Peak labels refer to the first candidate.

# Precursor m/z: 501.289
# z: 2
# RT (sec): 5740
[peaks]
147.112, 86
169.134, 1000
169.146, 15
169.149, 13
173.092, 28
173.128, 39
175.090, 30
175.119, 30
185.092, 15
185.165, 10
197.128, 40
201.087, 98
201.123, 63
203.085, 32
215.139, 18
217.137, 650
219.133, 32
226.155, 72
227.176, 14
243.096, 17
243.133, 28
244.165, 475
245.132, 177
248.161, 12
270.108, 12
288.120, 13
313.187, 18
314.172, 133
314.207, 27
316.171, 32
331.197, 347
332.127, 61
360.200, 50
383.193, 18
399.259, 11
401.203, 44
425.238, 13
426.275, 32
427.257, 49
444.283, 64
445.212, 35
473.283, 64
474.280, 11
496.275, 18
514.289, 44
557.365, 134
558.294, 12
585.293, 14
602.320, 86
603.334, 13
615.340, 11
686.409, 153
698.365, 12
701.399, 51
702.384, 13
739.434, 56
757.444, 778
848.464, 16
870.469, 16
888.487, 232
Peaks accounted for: y1 +K at 147.112, y2 +P at 244.165, y3 +S at 331.197, y4 +L at 444.283, y5 +L at 557.365, y6 +E at 686.409, y7 +A at 757.444, y8 +M at 888.487, b2 +LM at 245.132, b3 +A at 316.171, b4 +E at 445.212, b5 +L at 558.294, y2-H2O at 226.155, y3-H2O at 313.187, y3-NH3 at 314.172, y4-H2O at 426.275, y4-NH3 at 427.257, y7-H2O at 739.434, y8-H2O at 870.469, a2 at 217.137, internal-AE-CO at 173.092, internal-MA-CO at 175.090, internal-SP at 185.092, internal-AE at 201.087, internal-MA at 203.085, internal-EL-CO at 215.139, internal-LL at 227.176, internal-EL at 243.133, internal-LLS at 314.207, internal-MAE at 332.127
Potential peptides: {"LMAELLSPK": "confident"}
Theoretical neutral mass: 1000.5627 Da
Bonds covered: 8 of 8
Precursor neutral mass: 1000.563 Da
Residues the ladder does not order: none
Likely also present: SLQQQAFVEIGQR/3 at m/z 501.94, with y1 at 175.119, b2 at 201.123, y3 at 360.200, y4 at 473.283, y6 at 701.399, y7 at 848.464

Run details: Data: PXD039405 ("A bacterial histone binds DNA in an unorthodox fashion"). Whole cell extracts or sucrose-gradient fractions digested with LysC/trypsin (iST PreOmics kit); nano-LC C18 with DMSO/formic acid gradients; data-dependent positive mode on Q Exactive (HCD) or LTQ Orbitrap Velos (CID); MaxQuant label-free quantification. Recorded for this sample: organism: Bdellovibrio bacteriovorus; material: cells; extract: whole cell extract; method: Q Exactive, HCD, 120 min gradient. Cleavage enzyme: trypsin. The experiment used HCD for fragmentation.